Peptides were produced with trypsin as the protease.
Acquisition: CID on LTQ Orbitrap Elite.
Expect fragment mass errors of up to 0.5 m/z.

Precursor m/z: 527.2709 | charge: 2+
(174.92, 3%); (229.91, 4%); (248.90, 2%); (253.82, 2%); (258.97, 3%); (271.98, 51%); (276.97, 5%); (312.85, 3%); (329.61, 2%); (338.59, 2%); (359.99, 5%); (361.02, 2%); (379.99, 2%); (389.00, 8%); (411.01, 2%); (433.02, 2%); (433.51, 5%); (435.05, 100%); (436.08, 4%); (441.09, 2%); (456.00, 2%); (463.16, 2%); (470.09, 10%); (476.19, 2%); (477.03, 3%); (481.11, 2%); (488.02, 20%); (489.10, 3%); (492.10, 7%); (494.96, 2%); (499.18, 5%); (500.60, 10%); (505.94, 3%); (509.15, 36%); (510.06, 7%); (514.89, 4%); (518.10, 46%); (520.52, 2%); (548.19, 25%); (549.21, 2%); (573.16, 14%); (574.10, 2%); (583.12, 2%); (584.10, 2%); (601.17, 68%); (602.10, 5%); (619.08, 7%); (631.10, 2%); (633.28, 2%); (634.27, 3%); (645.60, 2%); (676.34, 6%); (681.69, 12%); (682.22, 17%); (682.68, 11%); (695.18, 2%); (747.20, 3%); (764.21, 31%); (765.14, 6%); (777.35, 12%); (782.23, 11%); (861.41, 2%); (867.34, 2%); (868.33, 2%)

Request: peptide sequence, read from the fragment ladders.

Given a precursor m/z of 527.2709 and a charge of 2+, the neutral mass equals 1052.527 Da.

y ions, from the C-terminus, starting at water plus a proton (19.018):
y1 174.92: +155.90 = R
y2 271.98: +97.06 = P
y3 435.05: +163.07 = Y
y4 548.19: +113.14 = L/I
y5 676.34: +128.15 = K/Q
y6 777.35: +101.01 = T
Gap from the last y ion to MH+: 276.18 = a gap that could be E + F, or E + M(+15.99), or L/I + Y

b ladder (N-terminus first), start = proton (1.007):
b2 276.97: +275.96 = a gap that could be E + F, or E + M(+15.99), or L/I + Y
b ion 619.08: +342.11 = a gap that could be R + W
b ion 782.23: +163.15 = Y
What is left from the last b ion to MH+ less water: 253.29 = a gap that could be P + R

From these steps alone: [275.96 Da]T(K/Q)LYPR. L is written for L/I.

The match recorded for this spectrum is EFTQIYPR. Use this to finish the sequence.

EF accounts for the 275.96 gap (calc. 276.111).
The whole peptide comes to 1052.529 Da, against 1052.527 measured.

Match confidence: 99%
Assigned peaks: 174.92 is y1+; 258.97 is b2-H2O+; 271.98 is y2+; 276.97 is b2+; 359.99 is b3-H2O+; 361.02 is b3-H2O+ 13C; 389.00 is y6++; 435.05 is y3+; 436.08 is y3+ 13C; 488.02 is b4-H2O+; 518.10 is precursor-H2O++; 548.19 is y4+; 549.21 is y4+ 13C; 601.17 is b5-H2O+; 619.08 is b5+; 676.34 is y5+; 764.21 is b6-H2O+; 777.35 is y6+; 782.23 is b6+; 861.41 is b7-H2O+